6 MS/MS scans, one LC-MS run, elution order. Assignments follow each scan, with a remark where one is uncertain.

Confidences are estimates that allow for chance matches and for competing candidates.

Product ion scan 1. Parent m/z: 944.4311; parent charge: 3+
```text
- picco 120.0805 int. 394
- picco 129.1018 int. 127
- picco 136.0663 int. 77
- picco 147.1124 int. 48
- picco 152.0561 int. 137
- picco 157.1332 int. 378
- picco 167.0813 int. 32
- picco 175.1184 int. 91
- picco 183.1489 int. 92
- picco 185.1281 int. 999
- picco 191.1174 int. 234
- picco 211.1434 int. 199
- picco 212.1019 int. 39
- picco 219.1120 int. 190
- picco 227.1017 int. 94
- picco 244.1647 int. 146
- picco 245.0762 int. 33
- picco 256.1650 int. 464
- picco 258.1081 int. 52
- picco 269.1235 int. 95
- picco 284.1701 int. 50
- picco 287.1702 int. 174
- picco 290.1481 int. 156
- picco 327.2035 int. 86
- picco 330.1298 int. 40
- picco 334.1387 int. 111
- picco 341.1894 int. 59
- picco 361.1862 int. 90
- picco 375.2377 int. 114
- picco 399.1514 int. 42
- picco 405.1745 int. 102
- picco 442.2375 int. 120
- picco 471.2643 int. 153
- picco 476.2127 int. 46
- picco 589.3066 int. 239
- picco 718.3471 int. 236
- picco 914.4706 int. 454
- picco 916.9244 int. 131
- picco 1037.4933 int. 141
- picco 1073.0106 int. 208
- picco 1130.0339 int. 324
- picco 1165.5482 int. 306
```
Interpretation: LAAFADALEFADEEKES[+79.9663]PVEFTGHK
Chance of being right: 0.90
Other possibilities: none
Share of listed intensity explained: 67%
Source protein: Polynucleotide 5'-hydroxyl-kinase NOL9 (NOL9, Q5SY16)
Residues: 471-495
Species: Homo sapiens
Residues the ladder does not order: L1-A2, F4-D6, A7-S17, P18-V19, E20-F21
Annotated peaks:
```text
- picco 120.0805 int. 394 immonium F
- picco 129.1018 int. 127 y1-H2O
- picco 136.0663 int. 77 none
- picco 147.1124 int. 48 y1
- picco 152.0561 int. 137 none
- picco 157.1332 int. 378 a2
- picco 167.0813 int. 32 none
- picco 175.1184 int. 91 none
- picco 183.1489 int. 92 none
- picco 185.1281 int. 999 b2
- picco 191.1174 int. 234 int(AF-CO)
- picco 211.1434 int. 199 none
- picco 212.1019 int. 39 none
- picco 219.1120 int. 190 int(AF)
- picco 227.1017 int. 94 none
- picco 244.1647 int. 146 none
- picco 245.0762 int. 33 int(DE)
- picco 256.1650 int. 464 b3
- picco 258.1081 int. 52 int(ADA)
- picco 269.1235 int. 95 none
- picco 284.1701 int. 50 y2
- picco 287.1702 int. 174 none
- picco 290.1481 int. 156 int(AAF)
- picco 327.2035 int. 86 none
- picco 330.1298 int. 40 none
- picco 334.1387 int. 111 int(FAD)
- picco 341.1894 int. 59 y3
- picco 361.1862 int. 90 int(AAFA)
- picco 375.2377 int. 114 none
- picco 399.1514 int. 42 none
- picco 405.1745 int. 102 int(AFAD)
- picco 442.2375 int. 120 y4
- picco 471.2643 int. 153 none
- picco 476.2127 int. 46 none
- picco 589.3066 int. 239 b6
- picco 718.3471 int. 236 y6
- picco 914.4706 int. 454 y8
- picco 916.9244 int. 131 none
- picco 1037.4933 int. 141 y18-H3PO4 2+
- picco 1073.0106 int. 208 b20-H3PO4 2+
- picco 1130.0339 int. 324 none
- picco 1165.5482 int. 306 none
```

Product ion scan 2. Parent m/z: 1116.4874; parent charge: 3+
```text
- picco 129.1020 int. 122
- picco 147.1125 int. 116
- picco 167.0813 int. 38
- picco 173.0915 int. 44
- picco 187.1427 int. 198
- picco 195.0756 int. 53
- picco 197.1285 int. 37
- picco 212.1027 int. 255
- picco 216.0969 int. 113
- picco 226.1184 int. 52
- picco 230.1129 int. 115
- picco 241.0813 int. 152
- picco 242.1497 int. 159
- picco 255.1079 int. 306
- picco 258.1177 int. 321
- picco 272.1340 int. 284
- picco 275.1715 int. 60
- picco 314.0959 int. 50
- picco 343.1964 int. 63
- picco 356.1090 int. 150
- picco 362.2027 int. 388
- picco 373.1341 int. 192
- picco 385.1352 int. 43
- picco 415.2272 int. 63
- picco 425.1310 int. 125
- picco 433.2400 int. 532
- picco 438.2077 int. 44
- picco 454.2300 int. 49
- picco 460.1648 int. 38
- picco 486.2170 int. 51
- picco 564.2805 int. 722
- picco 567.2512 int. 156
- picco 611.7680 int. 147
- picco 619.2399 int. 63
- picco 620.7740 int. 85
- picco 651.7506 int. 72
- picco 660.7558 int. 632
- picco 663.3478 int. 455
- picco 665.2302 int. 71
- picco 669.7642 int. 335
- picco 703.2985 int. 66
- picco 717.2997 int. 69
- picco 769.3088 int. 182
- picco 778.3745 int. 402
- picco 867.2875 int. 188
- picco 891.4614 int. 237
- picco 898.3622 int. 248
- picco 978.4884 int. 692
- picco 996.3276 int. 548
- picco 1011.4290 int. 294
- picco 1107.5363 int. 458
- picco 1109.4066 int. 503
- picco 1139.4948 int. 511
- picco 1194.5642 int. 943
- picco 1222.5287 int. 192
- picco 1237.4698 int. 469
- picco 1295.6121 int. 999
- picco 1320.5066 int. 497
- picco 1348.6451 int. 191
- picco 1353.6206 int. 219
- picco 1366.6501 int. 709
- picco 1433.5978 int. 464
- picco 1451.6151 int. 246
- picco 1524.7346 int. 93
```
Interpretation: DRPS[+79.9663]ESDELQTIQEDSAATSESLDVMASQK
Chance of being right: 0.90
Other possibilities: DRPSES[+79.9663]DELQTIQEDSAATSESLDVMASQK - 0.10
Share of listed intensity explained: 87%
Source protein: Myelin basic protein (MBP, P02686)
Residues: 109-138
Species: Homo sapiens
Residues the ladder does not order: D1-R2, P3-E5, S6-D7, Q13-A17
Annotated peaks (best match):
```text
- picco 129.1020 int. 122 y1-H2O
- picco 147.1125 int. 116 y1
- picco 167.0813 int. 38 none
- picco 173.0915 int. 44 y3-NH3 2+
- picco 187.1427 int. 198 none
- picco 195.0756 int. 53 none
- picco 197.1285 int. 37 none
- picco 212.1027 int. 255 int(QT-H2O)
- picco 216.0969 int. 113 int(SQ)
- picco 226.1184 int. 52 none
- picco 230.1129 int. 115 int(QT)
- picco 241.0813 int. 152 none
- picco 242.1497 int. 159 int(LQ)
- picco 255.1079 int. 306 b2-NH3
- picco 258.1177 int. 321 none
- picco 272.1340 int. 284 b2
- picco 275.1715 int. 60 y2
- picco 314.0959 int. 50 none
- picco 343.1964 int. 63 int(LQT)
- picco 356.1090 int. 150 none
- picco 362.2027 int. 388 y3
- picco 373.1341 int. 192 int(QED)
- picco 385.1352 int. 43 none
- picco 415.2272 int. 63 y4-H2O
- picco 425.1310 int. 125 none
- picco 433.2400 int. 532 y4
- picco 438.2077 int. 44 b4-H3PO4
- picco 454.2300 int. 49 none
- picco 460.1648 int. 38 int(QEDS)
- picco 486.2170 int. 51 int(DELQ)
- picco 564.2805 int. 722 y5
- picco 567.2512 int. 156 b5-H3PO4
- picco 611.7680 int. 147 none
- picco 619.2399 int. 63 b10 2+
- picco 620.7740 int. 85 b11-H3PO4 2+
- picco 651.7506 int. 72 none
- picco 660.7558 int. 632 b11-H2O 2+
- picco 663.3478 int. 455 y6
- picco 665.2302 int. 71 b5
- picco 669.7642 int. 335 b11 2+
- picco 703.2985 int. 66 none
- picco 717.2997 int. 69 b12-H2O 2+
- picco 769.3088 int. 182 b7-H3PO4
- picco 778.3745 int. 402 y7
- picco 867.2875 int. 188 b7
- picco 891.4614 int. 237 y8
- picco 898.3622 int. 248 none
- picco 978.4884 int. 692 y9
- picco 996.3276 int. 548 b8
- picco 1011.4290 int. 294 b9-H3PO4
- picco 1107.5363 int. 458 y10
- picco 1109.4066 int. 503 b9
- picco 1139.4948 int. 511 b10-H3PO4
- picco 1194.5642 int. 943 y11
- picco 1222.5287 int. 192 none
- picco 1237.4698 int. 469 b10
- picco 1295.6121 int. 999 y12
- picco 1320.5066 int. 497 b11-H2O
- picco 1348.6451 int. 191 y13-H2O
- picco 1353.6206 int. 219 b12-H3PO4
- picco 1366.6501 int. 709 y13
- picco 1433.5978 int. 464 b12-H2O
- picco 1451.6151 int. 246 b12
- picco 1524.7346 int. 93 none
```

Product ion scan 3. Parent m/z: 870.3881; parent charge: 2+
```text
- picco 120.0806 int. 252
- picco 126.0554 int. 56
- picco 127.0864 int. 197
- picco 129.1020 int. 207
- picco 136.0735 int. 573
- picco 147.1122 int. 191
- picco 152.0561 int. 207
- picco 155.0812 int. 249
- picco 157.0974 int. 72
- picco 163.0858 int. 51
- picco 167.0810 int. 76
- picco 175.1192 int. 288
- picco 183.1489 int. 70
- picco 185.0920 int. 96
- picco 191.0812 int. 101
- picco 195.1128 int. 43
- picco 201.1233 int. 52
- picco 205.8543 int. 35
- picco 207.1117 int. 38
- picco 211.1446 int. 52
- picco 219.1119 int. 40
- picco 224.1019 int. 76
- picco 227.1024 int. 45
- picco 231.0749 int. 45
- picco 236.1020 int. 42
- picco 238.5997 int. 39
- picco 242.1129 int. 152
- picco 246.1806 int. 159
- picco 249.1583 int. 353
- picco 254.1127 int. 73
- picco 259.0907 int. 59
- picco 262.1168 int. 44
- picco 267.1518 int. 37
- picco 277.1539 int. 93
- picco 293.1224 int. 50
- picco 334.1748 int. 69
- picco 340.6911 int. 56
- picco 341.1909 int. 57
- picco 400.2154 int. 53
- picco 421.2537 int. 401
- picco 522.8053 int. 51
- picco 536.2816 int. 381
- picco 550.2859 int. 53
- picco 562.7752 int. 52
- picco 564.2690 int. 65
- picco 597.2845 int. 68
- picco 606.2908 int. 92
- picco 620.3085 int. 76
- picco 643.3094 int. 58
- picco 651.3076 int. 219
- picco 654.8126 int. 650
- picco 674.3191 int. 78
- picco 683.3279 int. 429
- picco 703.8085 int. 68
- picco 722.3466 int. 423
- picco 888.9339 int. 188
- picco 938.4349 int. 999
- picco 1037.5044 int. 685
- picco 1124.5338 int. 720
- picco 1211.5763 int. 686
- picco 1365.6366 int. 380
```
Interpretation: LYGPSSVS[+79.9663]FADDFVR
Chance of being right: 0.99
Other possibilities: none
Share of listed intensity explained: 78%
Source protein: Serpin H1 (SERPINH1, P50454)
Residues: 134-148
Species: Homo sapiens
Residues the ladder does not order: L1-Y2, P4-F9, F13-V14
Annotated peaks:
```text
- picco 120.0806 int. 252 immonium F
- picco 126.0554 int. 56 none
- picco 127.0864 int. 197 int(GP-CO)
- picco 129.1020 int. 207 none
- picco 136.0735 int. 573 immonium Y
- picco 147.1122 int. 191 none
- picco 152.0561 int. 207 none
- picco 155.0812 int. 249 int(GP)
- picco 157.0974 int. 72 int(PS-CO)
- picco 163.0858 int. 51 none
- picco 167.0810 int. 76 int(PS-H2O)
- picco 175.1192 int. 288 y1
- picco 183.1489 int. 70 none
- picco 185.0920 int. 96 int(PS)
- picco 191.0812 int. 101 none
- picco 195.1128 int. 43 none
- picco 201.1233 int. 52 none
- picco 205.8543 int. 35 none
- picco 207.1117 int. 38 none
- picco 211.1446 int. 52 none
- picco 219.1119 int. 40 int(FA)
- picco 224.1019 int. 76 int(GPS-H2O)
- picco 227.1024 int. 45 none
- picco 231.0749 int. 45 none
- picco 236.1020 int. 42 none
- picco 238.5997 int. 39 none
- picco 242.1129 int. 152 int(GPS)
- picco 246.1806 int. 159 none
- picco 249.1583 int. 353 a2
- picco 254.1127 int. 73 none
- picco 259.0907 int. 59 none
- picco 262.1168 int. 44 none
- picco 267.1518 int. 37 none
- picco 277.1539 int. 93 b2
- picco 293.1224 int. 50 none
- picco 334.1748 int. 69 b3
- picco 340.6911 int. 56 none
- picco 341.1909 int. 57 none
- picco 400.2154 int. 53 none
- picco 421.2537 int. 401 y3
- picco 522.8053 int. 51 none
- picco 536.2816 int. 381 y4
- picco 550.2859 int. 53 none
- picco 562.7752 int. 52 y10-H3PO4 2+
- picco 564.2690 int. 65 none
- picco 597.2845 int. 68 none
- picco 606.2908 int. 92 y11-H3PO4 2+
- picco 620.3085 int. 76 none
- picco 643.3094 int. 58 none
- picco 651.3076 int. 219 y5
- picco 654.8126 int. 650 y12-H3PO4 2+
- picco 674.3191 int. 78 none
- picco 683.3279 int. 429 y13-H3PO4 2+
- picco 703.8085 int. 68 y12 2+
- picco 722.3466 int. 423 y6
- picco 888.9339 int. 188 none
- picco 938.4349 int. 999 y8-H3PO4
- picco 1037.5044 int. 685 y9-H3PO4
- picco 1124.5338 int. 720 y10-H3PO4
- picco 1211.5763 int. 686 y11-H3PO4
- picco 1365.6366 int. 380 y13-H3PO4
```

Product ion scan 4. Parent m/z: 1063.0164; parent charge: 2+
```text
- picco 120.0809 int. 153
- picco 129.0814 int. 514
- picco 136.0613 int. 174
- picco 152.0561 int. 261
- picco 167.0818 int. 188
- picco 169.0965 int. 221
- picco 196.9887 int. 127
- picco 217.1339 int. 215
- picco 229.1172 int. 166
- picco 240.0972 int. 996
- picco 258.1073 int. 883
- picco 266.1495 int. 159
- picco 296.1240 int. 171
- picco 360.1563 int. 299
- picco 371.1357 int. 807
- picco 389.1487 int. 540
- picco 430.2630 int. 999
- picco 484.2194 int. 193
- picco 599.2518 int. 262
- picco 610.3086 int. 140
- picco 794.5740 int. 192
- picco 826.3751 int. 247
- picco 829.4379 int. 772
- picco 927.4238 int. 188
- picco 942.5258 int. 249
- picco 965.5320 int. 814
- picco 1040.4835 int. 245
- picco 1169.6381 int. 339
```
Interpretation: EQMIDLQNLLTTQS[+79.9663]PSVK
Chance of being right: 0.85
Other possibilities: none
Share of listed intensity explained: 68%
Source protein: U3 small nucleolar RNA-associated protein 14 homolog A (UTP14A, Q9BVJ6)
Residues: 556-573
Species: Homo sapiens
Residues the ladder does not order: E1-Q2, I4-L9, T12-S14, P15-K18
Annotated peaks:
```text
- picco 120.0809 int. 153 none
- picco 129.0814 int. 514 none
- picco 136.0613 int. 174 none
- picco 152.0561 int. 261 none
- picco 167.0818 int. 188 none
- picco 169.0965 int. 221 none
- picco 196.9887 int. 127 none
- picco 217.1339 int. 215 none
- picco 229.1172 int. 166 int(ID)
- picco 240.0972 int. 996 b2-H2O
- picco 258.1073 int. 883 b2
- picco 266.1495 int. 159 none
- picco 296.1240 int. 171 none
- picco 360.1563 int. 299 int(MID)
- picco 371.1357 int. 807 b3-H2O
- picco 389.1487 int. 540 b3
- picco 430.2630 int. 999 y4
- picco 484.2194 int. 193 b4-H2O
- picco 599.2518 int. 262 b5-H2O
- picco 610.3086 int. 140 none
- picco 794.5740 int. 192 none
- picco 826.3751 int. 247 y7
- picco 829.4379 int. 772 y8-H3PO4
- picco 927.4238 int. 188 y8
- picco 942.5258 int. 249 y9-H3PO4
- picco 965.5320 int. 814 none
- picco 1040.4835 int. 245 y9
- picco 1169.6381 int. 339 y11-H3PO4
```

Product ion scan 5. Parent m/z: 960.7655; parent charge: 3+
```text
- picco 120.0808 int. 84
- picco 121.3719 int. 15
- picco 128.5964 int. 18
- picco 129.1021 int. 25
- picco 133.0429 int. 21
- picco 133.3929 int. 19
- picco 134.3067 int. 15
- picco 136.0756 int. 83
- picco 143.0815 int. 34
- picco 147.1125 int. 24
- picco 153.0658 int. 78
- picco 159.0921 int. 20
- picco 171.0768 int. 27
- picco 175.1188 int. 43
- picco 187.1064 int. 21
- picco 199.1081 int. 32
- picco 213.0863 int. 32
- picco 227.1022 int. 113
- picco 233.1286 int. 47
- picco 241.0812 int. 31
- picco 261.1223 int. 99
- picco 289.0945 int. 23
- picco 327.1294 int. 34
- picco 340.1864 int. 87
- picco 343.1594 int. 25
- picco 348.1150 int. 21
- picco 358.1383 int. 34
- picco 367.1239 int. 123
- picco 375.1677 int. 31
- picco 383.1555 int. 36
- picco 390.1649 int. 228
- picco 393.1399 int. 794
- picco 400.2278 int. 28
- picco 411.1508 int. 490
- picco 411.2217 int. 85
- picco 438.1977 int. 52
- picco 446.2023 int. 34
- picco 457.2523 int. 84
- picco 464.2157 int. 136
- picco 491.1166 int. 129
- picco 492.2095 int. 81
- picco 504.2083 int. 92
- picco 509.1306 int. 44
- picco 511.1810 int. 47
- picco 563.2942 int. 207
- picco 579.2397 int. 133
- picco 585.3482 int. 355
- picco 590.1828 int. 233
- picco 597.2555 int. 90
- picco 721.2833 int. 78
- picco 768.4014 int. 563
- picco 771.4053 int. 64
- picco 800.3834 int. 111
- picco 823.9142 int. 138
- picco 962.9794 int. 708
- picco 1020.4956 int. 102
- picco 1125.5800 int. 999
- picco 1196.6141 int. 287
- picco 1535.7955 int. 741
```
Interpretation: [-17.0265]-QES[+79.9663]TVSFNPYEPELAPWAADKGPQR
Chance of being right: 0.80
Other possibilities: [-17.0265]-QEST[+79.9663]VSFNPYEPELAPWAADKGPQR - 0.20
Source protein: Tyrosine-protein kinase SYK (SYK, P43405)
Residues: 314-338
Species: Homo sapiens
Annotated peaks (best match):
```text
- picco 120.0808 int. 84 immonium F
- picco 121.3719 int. 15 none
- picco 128.5964 int. 18 none
- picco 129.1021 int. 25 none
- picco 133.0429 int. 21 none
- picco 133.3929 int. 19 none
- picco 134.3067 int. 15 none
- picco 136.0756 int. 83 immonium Y
- picco 143.0815 int. 34 int(AA)
- picco 147.1125 int. 24 none
- picco 153.0658 int. 78 none
- picco 159.0921 int. 20 immonium W
- picco 171.0768 int. 27 none
- picco 175.1188 int. 43 y1
- picco 187.1064 int. 21 int(VS)
- picco 199.1081 int. 32 int(EP-CO)
- picco 213.0863 int. 32 a2
- picco 227.1022 int. 113 int(EP)
- picco 233.1286 int. 47 int(PY-CO)
- picco 241.0812 int. 31 b2
- picco 261.1223 int. 99 int(PY)
- picco 289.0945 int. 23 none
- picco 327.1294 int. 34 none
- picco 340.1864 int. 87 int(PEL)
- picco 343.1594 int. 25 none
- picco 348.1150 int. 21 none
- picco 358.1383 int. 34 none
- picco 367.1239 int. 123 none
- picco 375.1677 int. 31 int(NPY)
- picco 383.1555 int. 36 none
- picco 390.1649 int. 228 int(PYE)
- picco 393.1399 int. 794 none
- picco 400.2278 int. 28 y3
- picco 411.1508 int. 490 b4-H3PO4
- picco 411.2217 int. 85 int(PELA)
- picco 438.1977 int. 52 none
- picco 446.2023 int. 34 int(SFNP)
- picco 457.2523 int. 84 y4
- picco 464.2157 int. 136 none
- picco 491.1166 int. 129 b4-H2O
- picco 492.2095 int. 81 none
- picco 504.2083 int. 92 int(NPYE)
- picco 509.1306 int. 44 b4
- picco 511.1810 int. 47 none
- picco 563.2942 int. 207 y10 2+
- picco 579.2397 int. 133 none
- picco 585.3482 int. 355 y5
- picco 590.1828 int. 233 b5-H2O
- picco 597.2555 int. 90 b6-H3PO4
- picco 721.2833 int. 78 none
- picco 768.4014 int. 563 y14 2+
- picco 771.4053 int. 64 y7
- picco 800.3834 int. 111 none
- picco 823.9142 int. 138 y15-H2O 2+
- picco 962.9794 int. 708 y17 2+
- picco 1020.4956 int. 102 none
- picco 1125.5800 int. 999 y10
- picco 1196.6141 int. 287 y11
- picco 1535.7955 int. 741 y14
```

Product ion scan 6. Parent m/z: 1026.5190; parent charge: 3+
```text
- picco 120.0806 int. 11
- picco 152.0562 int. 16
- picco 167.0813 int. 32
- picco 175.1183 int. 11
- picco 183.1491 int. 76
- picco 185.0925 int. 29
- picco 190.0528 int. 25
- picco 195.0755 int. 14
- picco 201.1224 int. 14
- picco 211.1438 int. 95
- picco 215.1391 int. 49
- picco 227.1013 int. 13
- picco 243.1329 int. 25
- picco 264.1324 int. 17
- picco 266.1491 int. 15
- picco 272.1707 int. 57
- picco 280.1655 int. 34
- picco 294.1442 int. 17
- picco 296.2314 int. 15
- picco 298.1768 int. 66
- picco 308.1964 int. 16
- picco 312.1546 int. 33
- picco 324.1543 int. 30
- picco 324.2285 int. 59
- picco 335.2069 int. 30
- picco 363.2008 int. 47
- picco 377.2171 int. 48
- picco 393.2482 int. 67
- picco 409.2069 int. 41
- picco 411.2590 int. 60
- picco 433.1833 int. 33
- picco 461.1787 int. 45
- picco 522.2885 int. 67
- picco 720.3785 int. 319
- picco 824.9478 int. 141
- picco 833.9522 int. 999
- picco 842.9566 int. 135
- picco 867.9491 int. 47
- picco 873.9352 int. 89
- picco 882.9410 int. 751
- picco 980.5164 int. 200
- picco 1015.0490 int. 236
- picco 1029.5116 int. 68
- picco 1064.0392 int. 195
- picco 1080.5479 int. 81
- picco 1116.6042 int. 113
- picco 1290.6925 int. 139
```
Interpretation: ELSPLISLPS[+79.9663]PVPPLS[+79.9663]PIHSNQQTLPR
Chance of being right: 0.80
Other possibilities: ELS[+79.9663]PLISLPSPVPPLS[+79.9663]PIHSNQQTLPR - 0.05
Source protein: AF4/FMR2 family member 1 (AFF1, P51825)
Residues: 197-223
Species: Homo sapiens
Annotated peaks (best match):
```text
- picco 120.0806 int. 11 none
- picco 152.0562 int. 16 none
- picco 167.0813 int. 32 int(SP-H2O)
- picco 175.1183 int. 11 y1
- picco 183.1491 int. 76 int(PL-CO)
- picco 185.0925 int. 29 int(SP)
- picco 190.0528 int. 25 none
- picco 195.0755 int. 14 none
- picco 201.1224 int. 14 int(LS)
- picco 211.1438 int. 95 int(PL)
- picco 215.1391 int. 49 a2
- picco 227.1013 int. 13 none
- picco 243.1329 int. 25 b2
- picco 264.1324 int. 17 none
- picco 266.1491 int. 15 none
- picco 272.1707 int. 57 y2
- picco 280.1655 int. 34 int(LSP-H2O)
- picco 294.1442 int. 17 none
- picco 296.2314 int. 15 none
- picco 298.1768 int. 66 int(LSP)
- picco 308.1964 int. 16 int(PPL)
- picco 312.1546 int. 33 b3-H2O
- picco 324.1543 int. 30 none
- picco 324.2285 int. 59 int(PLI)
- picco 335.2069 int. 30 none
- picco 363.2008 int. 47 y6-NH3 2+
- picco 377.2171 int. 48 none
- picco 393.2482 int. 67 none
- picco 409.2069 int. 41 b4-H2O
- picco 411.2590 int. 60 int(LSPL)
- picco 433.1833 int. 33 none
- picco 461.1787 int. 45 int(PS[+79.9663]PV)
- picco 522.2885 int. 67 b5-H2O
- picco 720.3785 int. 319 none
- picco 824.9478 int. 141 none
- picco 833.9522 int. 999 y15-H3PO4 2+
- picco 842.9566 int. 135 none
- picco 867.9491 int. 47 none
- picco 873.9352 int. 89 y15-H2O 2+
- picco 882.9410 int. 751 y15 2+
- picco 980.5164 int. 200 none
- picco 1015.0490 int. 236 none
- picco 1029.5116 int. 68 none
- picco 1064.0392 int. 195 y19-H3PO4 2+
- picco 1080.5479 int. 81 y9
- picco 1116.6042 int. 113 none
- picco 1290.6925 int. 139 y11
```

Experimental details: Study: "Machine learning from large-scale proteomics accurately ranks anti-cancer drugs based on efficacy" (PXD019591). This one is from Homo sapiens. Enzyme: trypsin. Which instrument? Q Exactive Plus.